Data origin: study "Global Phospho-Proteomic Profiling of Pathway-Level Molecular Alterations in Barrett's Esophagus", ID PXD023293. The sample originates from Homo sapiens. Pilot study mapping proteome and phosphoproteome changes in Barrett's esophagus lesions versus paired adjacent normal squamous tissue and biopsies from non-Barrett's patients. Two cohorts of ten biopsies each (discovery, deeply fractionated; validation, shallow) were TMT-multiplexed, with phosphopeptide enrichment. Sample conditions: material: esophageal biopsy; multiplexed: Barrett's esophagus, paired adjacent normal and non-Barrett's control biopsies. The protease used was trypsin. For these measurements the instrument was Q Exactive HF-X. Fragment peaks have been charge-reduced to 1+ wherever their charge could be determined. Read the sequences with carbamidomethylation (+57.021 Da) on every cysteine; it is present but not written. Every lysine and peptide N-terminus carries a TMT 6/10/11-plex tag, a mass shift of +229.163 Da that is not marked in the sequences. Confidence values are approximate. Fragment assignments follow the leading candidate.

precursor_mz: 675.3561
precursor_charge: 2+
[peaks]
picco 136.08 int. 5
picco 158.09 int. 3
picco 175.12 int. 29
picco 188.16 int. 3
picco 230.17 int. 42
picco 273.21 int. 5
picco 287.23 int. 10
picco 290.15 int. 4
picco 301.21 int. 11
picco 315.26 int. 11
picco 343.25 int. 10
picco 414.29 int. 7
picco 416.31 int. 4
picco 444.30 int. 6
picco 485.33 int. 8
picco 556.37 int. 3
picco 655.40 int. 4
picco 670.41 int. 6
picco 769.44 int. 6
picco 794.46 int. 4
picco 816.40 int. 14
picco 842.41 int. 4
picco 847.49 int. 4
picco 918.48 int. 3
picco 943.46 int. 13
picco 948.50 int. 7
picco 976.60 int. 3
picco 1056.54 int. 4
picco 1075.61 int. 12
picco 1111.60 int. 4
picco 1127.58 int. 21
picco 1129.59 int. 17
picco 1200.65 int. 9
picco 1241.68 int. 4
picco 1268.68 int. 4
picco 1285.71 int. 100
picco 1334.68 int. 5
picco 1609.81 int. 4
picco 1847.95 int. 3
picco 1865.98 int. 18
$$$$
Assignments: 175.12 y1 | 290.15 y2 | 343.25 b1 | 444.30 b2 | 158.09 y1-NH3 | 842.41 y7-CH4SO | 943.46 y8-CH4SO | 655.40 b4-CH4SO | 769.44 b5-CH4SO | 816.40 b5-NH3 | 1111.60 b8-CH4SO | 315.26 a1 | 416.31 a2 | 230.17 intact tag
First choice: ITM(+15.99)QNLNDR, toss-up, 50%; else LTM(+15.99)QNLNDR, toss-up, 50%
Precursor neutral mass: 1348.698 Da